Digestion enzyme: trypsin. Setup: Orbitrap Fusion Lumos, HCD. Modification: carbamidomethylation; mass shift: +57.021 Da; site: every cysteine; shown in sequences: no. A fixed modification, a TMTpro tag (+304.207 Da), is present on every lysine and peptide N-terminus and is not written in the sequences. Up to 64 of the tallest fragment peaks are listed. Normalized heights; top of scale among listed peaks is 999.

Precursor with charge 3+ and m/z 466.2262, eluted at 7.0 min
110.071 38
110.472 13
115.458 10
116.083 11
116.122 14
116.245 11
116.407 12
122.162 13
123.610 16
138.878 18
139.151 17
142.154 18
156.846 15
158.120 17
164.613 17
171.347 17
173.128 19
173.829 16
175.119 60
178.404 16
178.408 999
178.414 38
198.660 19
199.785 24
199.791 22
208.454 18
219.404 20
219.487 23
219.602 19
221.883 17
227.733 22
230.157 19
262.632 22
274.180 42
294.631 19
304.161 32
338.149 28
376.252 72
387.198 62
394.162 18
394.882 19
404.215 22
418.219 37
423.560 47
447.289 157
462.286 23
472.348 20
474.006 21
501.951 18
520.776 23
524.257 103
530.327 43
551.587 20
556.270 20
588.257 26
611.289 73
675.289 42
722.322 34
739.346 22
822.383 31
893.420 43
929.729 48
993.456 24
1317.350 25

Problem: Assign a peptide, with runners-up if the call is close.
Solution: AAM[+15.9949]QSHM[+15.9949]ER 99%

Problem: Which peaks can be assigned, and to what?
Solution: 110.07 immonium H | 175.12 y1 | 262.63 y4-CH4SO²⁺ | 294.63 y4²⁺ | 304.16 y2 | 338.15 y5²⁺ | 376.25 b1 | 387.20 y3-CH4SO | 447.29 b2 | 524.26 y4-CH4SO | 530.33 b3-CH4SO | 588.26 y4 | 611.29 y5-CH4SO | 675.29 y5 | 739.35 y6-CH4SO